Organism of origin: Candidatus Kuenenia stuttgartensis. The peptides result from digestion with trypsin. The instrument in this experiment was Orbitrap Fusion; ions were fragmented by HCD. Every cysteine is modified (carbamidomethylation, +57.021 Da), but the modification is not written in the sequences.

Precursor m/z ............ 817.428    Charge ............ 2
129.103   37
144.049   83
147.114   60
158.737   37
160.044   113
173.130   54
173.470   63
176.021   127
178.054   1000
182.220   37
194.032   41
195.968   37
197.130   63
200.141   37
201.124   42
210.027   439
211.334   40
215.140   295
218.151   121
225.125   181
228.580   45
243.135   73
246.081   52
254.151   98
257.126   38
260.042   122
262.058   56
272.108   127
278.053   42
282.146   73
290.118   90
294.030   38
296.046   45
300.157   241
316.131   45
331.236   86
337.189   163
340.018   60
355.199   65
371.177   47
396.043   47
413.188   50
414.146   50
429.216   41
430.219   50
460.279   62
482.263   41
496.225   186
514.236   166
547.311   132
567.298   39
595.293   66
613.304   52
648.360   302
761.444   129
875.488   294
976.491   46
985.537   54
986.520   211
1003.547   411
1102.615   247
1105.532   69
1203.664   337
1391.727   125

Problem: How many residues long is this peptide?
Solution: Its length is 15 residues.

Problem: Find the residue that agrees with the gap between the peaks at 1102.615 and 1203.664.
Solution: A residue mass of 101.048, that of threonine (T), matches the observed gap of 101.049.

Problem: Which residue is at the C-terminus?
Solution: K (lysine).

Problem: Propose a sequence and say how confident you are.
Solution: ELGMTVQNITSEIAK
Estimated confidence: high, 99%

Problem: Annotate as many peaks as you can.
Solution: 1003.547: y9, 1203.664: y11, 648.360: y6, 215.140: a2, 875.488: y8, 1102.615: y10, 300.157: b3, 986.520: y9-NH3, 225.125: b2-H2O, 514.236: b5-H2O, 547.311: y5, 761.444: y7, 272.108: internal GMT-H2O, 1391.727: y13, 218.151: y2, 290.118: internal GMT, 331.236: y3, 243.135: b2, 282.146: b3-H2O, 460.279: y4, 147.114: y1, 985.537: y9-H2O, 613.304: b6-H2O, 413.188: b4-H2O, 201.124: y2-NH3, 129.103: y1-H2O, 200.141: y2-H2O

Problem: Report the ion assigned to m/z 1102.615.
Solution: The annotation at m/z 1102.615 is y10, which stands for the last 10 residues (VQNITSEIAK), charge 1+.

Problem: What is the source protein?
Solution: Probable periplasmic serine endoprotease DegP-like (degP, Q1Q2D9, Kuenenia stuttgartiensis), residues 419 to 433.

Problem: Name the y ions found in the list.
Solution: y1, y2, y3, y4, y5, y6, y7, y8, y9, y10, y11 and y13.

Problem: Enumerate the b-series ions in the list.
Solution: b2 and b3.